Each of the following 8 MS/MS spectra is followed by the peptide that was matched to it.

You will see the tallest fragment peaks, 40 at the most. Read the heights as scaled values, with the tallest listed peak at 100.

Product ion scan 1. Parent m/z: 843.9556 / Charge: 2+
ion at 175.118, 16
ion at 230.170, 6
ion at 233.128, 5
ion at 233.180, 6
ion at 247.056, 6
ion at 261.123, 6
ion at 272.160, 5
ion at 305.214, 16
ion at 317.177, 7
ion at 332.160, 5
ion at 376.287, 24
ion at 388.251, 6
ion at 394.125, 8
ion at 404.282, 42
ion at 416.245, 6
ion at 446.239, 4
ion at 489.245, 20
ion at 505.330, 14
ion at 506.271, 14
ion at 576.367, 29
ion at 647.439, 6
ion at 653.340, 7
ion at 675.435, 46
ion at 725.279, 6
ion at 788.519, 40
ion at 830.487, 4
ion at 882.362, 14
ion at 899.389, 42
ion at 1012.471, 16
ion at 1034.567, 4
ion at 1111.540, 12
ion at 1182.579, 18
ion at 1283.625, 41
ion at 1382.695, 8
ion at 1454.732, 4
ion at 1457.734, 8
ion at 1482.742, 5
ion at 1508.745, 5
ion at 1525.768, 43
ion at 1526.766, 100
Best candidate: [+304.2071]-VTAVIPC[+45.9877]FPYAR - 90%
Peak identities: 175.118 y1; 506.271 y4; 653.340 y5; 899.389 y7; 1012.471 y8; 1111.540 y9; 1182.579 y10; 1283.625 y11; 404.282 b1; 505.330 b2; 576.367 b3; 675.435 b4; 788.519 b5; 1034.567 b7; 489.245 y4-NH3; 882.362 y7-NH3; 376.287 a1; 647.439 a4; 233.128 internal-PY-CO; 247.056 internal-PC[+45.9877]; 261.123 internal-PY; 272.160 internal-TAV; 332.160 internal-PYA; 394.125 internal-PC[+45.9877]F; 725.279 internal-PC[+45.9877]FPYA; 305.214 tag ion

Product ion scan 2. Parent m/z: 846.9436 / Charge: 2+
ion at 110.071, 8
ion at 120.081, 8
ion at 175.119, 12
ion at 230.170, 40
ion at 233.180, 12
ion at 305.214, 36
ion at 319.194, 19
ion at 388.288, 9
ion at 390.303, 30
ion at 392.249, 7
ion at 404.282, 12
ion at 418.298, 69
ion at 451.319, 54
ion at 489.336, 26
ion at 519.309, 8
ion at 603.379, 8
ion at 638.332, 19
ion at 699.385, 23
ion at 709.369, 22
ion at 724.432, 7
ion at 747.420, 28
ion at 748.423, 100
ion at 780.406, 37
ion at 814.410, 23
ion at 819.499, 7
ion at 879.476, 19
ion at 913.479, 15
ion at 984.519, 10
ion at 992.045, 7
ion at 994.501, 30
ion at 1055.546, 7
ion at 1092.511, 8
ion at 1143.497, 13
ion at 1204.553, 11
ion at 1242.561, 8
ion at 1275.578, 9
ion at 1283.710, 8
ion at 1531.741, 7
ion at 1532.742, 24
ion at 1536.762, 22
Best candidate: [+304.2071]-IAC[+45.9877]AAVDC[+45.9877]VK[+304.2071] - 90%
Peak identities: 451.319 y1; 699.385 y3; 814.410 y4; 913.479 y5; 984.519 y6; 1055.546 y7; 1204.553 y8; 1275.578 y9; 418.298 b1; 489.336 b2; 638.332 b3; 709.369 b4; 780.406 b5; 879.476 b6; 994.501 b7; 1143.497 b8; 1242.561 b9; 390.303 a1; 305.214 tag ion

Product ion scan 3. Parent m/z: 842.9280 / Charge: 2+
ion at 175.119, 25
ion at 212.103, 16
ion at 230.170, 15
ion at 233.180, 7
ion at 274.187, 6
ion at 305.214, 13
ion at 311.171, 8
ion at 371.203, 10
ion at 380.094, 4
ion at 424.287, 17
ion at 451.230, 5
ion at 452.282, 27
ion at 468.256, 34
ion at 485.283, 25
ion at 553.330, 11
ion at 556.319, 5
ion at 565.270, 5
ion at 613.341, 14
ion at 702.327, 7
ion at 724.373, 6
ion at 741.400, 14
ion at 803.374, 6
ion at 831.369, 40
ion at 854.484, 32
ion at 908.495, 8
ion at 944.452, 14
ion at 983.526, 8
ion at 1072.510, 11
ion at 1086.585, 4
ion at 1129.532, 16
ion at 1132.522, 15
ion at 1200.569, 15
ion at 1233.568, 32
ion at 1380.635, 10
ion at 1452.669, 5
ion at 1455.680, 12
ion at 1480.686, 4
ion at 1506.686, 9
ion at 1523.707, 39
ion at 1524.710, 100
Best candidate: [+304.2071]-FTC[+45.9877]EIQGAPNVR - 90%
Peak identities: 175.119 y1; 274.187 y2; 485.283 y4; 556.319 y5; 613.341 y6; 741.400 y7; 371.203 y7²⁺; 854.484 y8; 983.526 y9; 1132.522 y10; 1233.568 y11; 452.282 b1; 553.330 b2; 702.327 b3; 831.369 b4; 944.452 b5; 1072.510 b6; 1129.532 b7; 1200.569 b8; 468.256 y4-NH3; 724.373 y7-NH3; 424.287 a1; 803.374 a4; 212.103 internal-PN; 311.171 internal-PNV; 380.094 internal-TC[+45.9877]E; 305.214 tag ion

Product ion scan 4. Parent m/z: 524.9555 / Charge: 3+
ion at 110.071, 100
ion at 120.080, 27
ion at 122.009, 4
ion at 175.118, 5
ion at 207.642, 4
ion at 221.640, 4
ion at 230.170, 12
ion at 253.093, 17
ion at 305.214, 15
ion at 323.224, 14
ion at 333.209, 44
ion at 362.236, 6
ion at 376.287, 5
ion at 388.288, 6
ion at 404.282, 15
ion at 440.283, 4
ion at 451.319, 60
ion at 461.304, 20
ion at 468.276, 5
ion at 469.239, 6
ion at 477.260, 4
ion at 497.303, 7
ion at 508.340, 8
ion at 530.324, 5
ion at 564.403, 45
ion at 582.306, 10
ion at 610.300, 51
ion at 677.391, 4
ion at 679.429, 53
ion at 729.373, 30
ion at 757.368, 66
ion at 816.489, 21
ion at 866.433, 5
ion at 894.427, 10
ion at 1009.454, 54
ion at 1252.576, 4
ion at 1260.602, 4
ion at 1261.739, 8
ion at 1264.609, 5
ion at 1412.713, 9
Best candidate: [+304.2071]-VGC[+45.9877]FHDLK[+304.2071] - 90%
Peak identities: 451.319 y1; 564.403 y2; 679.429 y3; 816.489 y4; 404.282 b1; 461.304 b2; 610.300 b3; 757.368 b4; 894.427 b5; 1009.454 b6; 376.287 a1; 582.306 a3; 729.373 a4; 866.433 a5; 253.093 internal-HD; 110.071 imm(H); 120.080 imm(F); 305.214 tag ion

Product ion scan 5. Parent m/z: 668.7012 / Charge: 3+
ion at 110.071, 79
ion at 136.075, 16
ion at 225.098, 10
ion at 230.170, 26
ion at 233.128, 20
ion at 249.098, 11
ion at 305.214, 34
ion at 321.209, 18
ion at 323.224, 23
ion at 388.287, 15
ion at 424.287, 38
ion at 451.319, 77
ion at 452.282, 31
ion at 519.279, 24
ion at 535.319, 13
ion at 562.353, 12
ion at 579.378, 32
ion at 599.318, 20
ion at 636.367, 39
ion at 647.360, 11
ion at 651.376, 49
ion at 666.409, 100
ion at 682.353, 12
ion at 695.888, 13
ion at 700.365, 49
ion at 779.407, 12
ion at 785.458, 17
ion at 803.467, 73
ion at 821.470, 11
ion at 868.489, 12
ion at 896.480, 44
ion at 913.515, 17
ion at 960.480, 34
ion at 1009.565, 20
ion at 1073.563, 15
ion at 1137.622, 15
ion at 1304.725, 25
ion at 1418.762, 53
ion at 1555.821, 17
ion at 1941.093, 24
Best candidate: (+304.21)-FM(+15.99)TPYIQHSQK(+304.21) - 99%
Peak identities: 451.319 y1; 579.378 y2; 666.409 y3; 803.467 y4; 1304.725 y8; 452.282 b1; 599.318 b2; 700.365 b3; 960.480 b5; 1073.563 b6; 562.353 y2-NH3; 785.458 y4-H2O; 913.515 y5-H2O; 535.319 b2-CH4SO; 636.367 b3-CH4SO; 682.353 b3-H2O; 779.407 b4-H2O; 896.480 b5-CH4SO; 1009.565 b6-CH4SO; 1137.622 b7-CH4SO; 424.287 a1; 225.098 internal-HS; 110.071 imm(H); 136.075 imm(Y); 305.214 tag ion

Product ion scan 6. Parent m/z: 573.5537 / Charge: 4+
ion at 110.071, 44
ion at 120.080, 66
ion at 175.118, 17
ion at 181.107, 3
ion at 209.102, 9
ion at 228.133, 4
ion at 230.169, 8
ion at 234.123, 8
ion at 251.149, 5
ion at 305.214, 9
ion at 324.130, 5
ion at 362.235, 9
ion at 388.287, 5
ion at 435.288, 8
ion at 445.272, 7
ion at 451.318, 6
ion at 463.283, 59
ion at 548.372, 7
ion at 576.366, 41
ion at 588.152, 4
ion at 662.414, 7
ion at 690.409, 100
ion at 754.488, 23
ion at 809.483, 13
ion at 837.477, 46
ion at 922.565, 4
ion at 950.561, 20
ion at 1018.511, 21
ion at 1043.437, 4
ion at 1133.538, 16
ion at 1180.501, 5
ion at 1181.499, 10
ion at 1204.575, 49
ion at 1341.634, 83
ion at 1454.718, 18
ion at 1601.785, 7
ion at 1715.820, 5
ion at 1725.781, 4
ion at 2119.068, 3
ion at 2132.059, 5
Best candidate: [+304.2071]-GTINFLHADC[+45.9877]DK[+304.2071]FR - 90%
Peak identities: 175.118 y1; 754.488 y3; 1018.511 y5; 1133.538 y6; 1204.575 y7; 1341.634 y8; 1454.718 y9; 1601.785 y10; 1715.820 y11; 362.235 b1; 463.283 b2; 576.366 b3; 690.409 b4; 837.477 b5; 950.561 b6; 445.272 b2-H2O; 435.288 a2; 548.372 a3; 662.414 a4; 809.483 a5; 922.565 a6; 181.107 internal-HA-CO; 209.102 internal-HA; 228.133 internal-IN; 251.149 internal-LH; 324.130 internal-HAD; 110.071 imm(H); 120.080 imm(F); 305.214 tag ion

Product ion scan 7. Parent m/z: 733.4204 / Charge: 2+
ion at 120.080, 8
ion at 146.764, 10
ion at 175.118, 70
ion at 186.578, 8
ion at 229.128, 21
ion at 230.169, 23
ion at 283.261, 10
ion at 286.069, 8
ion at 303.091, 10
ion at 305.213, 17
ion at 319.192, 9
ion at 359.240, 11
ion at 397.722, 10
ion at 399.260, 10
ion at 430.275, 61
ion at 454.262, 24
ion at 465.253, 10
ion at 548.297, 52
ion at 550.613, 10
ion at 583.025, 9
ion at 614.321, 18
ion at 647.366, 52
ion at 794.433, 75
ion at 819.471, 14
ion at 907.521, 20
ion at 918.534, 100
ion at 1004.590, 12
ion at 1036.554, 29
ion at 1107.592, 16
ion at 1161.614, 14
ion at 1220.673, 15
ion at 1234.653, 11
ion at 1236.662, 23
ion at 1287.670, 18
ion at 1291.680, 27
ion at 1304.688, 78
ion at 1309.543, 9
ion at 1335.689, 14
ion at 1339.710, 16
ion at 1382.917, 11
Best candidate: (+304.21)-GADVFLEALAR - 99%
Peak identities: 175.118 y1; 359.240 y3; 430.275 y4; 819.471 y7; 918.534 y8; 548.297 b3; 647.366 b4; 794.433 b5; 907.521 b6; 1036.554 b7; 1107.592 b8; 1220.673 b9; 229.128 y2-NH3; 120.080 imm(F); 305.213 tag ion

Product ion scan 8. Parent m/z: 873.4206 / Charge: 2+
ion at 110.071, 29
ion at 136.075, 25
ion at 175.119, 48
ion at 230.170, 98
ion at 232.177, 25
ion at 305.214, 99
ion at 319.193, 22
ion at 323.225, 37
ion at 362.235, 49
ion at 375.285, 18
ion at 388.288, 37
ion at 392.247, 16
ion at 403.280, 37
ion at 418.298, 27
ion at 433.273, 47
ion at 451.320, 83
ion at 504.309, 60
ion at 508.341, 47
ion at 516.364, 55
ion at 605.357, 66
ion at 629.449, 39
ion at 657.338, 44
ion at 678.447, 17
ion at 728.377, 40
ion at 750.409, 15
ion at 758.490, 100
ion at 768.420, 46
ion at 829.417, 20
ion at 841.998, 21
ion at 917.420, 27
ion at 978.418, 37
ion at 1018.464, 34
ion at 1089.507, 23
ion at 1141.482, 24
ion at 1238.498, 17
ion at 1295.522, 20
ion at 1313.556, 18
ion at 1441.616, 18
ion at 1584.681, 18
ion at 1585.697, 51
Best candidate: [+304.2071]-GAATYC[+45.9877]TAC[+45.9877]GK[+304.2071] - 90%
Peak identities: 451.320 y1; 508.341 y2; 657.338 y3; 728.377 y4; 829.417 y5; 978.418 y6; 1141.482 y7; 1313.556 y9; 362.235 b1; 433.273 b2; 504.309 b3; 605.357 b4; 768.420 b5; 917.420 b6; 1018.464 b7; 1089.507 b8; 1238.498 b9; 1295.522 b10; 750.409 b5-H2O; 136.075 imm(Y); 305.214 tag ion

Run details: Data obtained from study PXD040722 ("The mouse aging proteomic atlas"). The sample comes from Mus musculus. Protease for the digest: trypsin. The data come from Orbitrap Fusion Lumos.